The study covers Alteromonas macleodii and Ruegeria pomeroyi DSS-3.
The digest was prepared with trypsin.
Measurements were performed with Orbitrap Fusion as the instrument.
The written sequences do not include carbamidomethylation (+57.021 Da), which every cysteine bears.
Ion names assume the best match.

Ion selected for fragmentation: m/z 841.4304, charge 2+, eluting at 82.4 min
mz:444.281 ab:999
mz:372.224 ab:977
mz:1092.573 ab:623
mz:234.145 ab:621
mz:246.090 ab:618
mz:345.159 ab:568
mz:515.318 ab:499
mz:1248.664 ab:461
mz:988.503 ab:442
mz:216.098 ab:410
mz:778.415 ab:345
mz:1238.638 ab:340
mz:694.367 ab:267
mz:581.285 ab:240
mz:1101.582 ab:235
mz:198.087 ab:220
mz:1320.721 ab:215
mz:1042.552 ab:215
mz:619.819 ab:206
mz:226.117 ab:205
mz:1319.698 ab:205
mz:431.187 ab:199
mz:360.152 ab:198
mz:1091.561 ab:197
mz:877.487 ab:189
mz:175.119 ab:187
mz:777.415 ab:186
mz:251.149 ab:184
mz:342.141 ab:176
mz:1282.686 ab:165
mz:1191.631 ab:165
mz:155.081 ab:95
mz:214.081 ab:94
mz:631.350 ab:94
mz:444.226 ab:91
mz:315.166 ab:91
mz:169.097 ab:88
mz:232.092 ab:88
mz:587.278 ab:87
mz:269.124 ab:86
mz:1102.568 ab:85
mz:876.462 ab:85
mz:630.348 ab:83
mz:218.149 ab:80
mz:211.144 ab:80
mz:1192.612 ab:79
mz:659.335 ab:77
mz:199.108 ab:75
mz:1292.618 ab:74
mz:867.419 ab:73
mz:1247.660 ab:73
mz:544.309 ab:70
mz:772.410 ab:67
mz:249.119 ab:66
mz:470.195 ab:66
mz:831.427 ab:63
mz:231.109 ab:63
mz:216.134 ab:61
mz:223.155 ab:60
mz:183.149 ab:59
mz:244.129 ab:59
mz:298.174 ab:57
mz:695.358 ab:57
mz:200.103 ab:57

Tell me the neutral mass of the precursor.
1680.846 Da; that is (m/z − 1.00728) times 2.

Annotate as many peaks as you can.
218.149 (y2 +AK), 372.224 (y4 +PG), 544.309 (y6 +AT), 659.335 (y7 +D), 772.410 (y8 +L), 988.503 (y10 +SE), 1101.582 (y11 +L), 1238.638 (y12 +H), 619.819 (y12++), 246.090 (b2 +MN), 345.159 (b3 +V), 444.226 (b4 +V), 581.285 (b5 +H), 694.367 (b6 +L), 1319.698 (y13-H2O), 1292.618 (b12-H2O), 226.117 (internal PGA)

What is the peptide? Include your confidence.
* MNVVHLSELDATPGAK: firm, 99%

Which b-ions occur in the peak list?
b2, b3, b4, b5 and b6.

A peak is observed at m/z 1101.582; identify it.
You are looking at y11 at m/z 1101.582, which corresponds to the last 11 residues (LSELDATPGAK), charge 1+.